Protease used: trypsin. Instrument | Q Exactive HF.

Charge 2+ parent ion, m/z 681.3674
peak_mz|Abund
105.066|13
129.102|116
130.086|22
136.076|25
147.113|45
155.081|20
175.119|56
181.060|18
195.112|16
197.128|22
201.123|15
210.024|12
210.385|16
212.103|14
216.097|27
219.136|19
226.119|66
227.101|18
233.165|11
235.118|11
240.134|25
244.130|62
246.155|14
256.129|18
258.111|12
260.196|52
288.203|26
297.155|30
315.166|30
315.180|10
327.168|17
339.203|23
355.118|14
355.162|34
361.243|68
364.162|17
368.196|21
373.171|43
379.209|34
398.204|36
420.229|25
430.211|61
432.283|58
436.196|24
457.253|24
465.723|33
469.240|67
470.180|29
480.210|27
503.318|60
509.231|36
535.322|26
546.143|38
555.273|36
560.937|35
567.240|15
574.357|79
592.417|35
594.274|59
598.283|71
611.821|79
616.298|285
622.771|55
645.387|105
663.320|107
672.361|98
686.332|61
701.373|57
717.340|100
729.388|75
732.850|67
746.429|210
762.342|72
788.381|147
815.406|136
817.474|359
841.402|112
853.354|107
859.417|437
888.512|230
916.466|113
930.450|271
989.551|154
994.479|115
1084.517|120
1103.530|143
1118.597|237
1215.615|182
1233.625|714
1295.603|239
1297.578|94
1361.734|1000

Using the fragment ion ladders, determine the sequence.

The precursor at m/z 681.3674, charge 2+, has a neutral mass of 1360.720 Da.

y ions read from the C-terminal end; the starting point is water plus a proton (19.018):
y1 147.113: +128.095 = K
y2 260.196: +113.083 = L/I
y3 361.243: +101.047 = T
y4 432.283: +71.040 = A
y5 503.318: +71.035 = A
y6 574.357: +71.039 = A
y7 645.387: +71.030 = A
y8 746.429: +101.042 = T
y9 817.474: +71.045 = A
y10 888.512: +71.038 = A
y11 989.551: +101.039 = T
y12 1118.597: +129.046 = E
y13 1233.625: +115.028 = D
The last y ion falls 128.10 short of MH+, which corresponds to K

b series, reading in from the N-terminus, initial value a proton (1.007):
b2 244.130: +243.123 = possibly D + K, or R + S (order not shown)
b3 373.171: +129.041 = E
b? 616.298: +243.127 = possibly D + K, or R + S (order not shown)
b? 717.340: +101.042 = T
b? 788.381: +71.041 = A
b? 859.417: +71.036 = A
b? 930.450: +71.033 = A
b? 1215.615: +285.165 = possibly V + W (order not shown)
Beyond the last b ion, up to the whole peptide (MH+, less water): 128.10 = K

The match is KDETAATAAAATLK (calculated mass 1360.720 Da). Note that the steps do not separate L from I.

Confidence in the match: 0.99
Fragment assignments:
y1-H2O: 129.102
y1-NH3: 130.086
y1: 147.113
b2-H2O: 226.119
b2-NH3: 227.101
b2: 244.130
y2: 260.196
int AATA: 315.166
b3-H2O: 355.162
y3: 361.243
b3: 373.171
b9^2+: 430.211
y4: 432.283
b10^2+: 465.723
y5: 503.318
y6: 574.357
b6-H2O: 598.283
b6: 616.298
y7: 645.387
precursor-H2O^2+: 672.361
b7: 717.340
y8: 746.429
b8: 788.381
y9: 817.474
b9-H2O: 841.402
b9: 859.417
y10: 888.512
b10: 930.450
y11: 989.551
b12-H2O: 1084.517
y12: 1118.597
b13: 1215.615
y13: 1233.625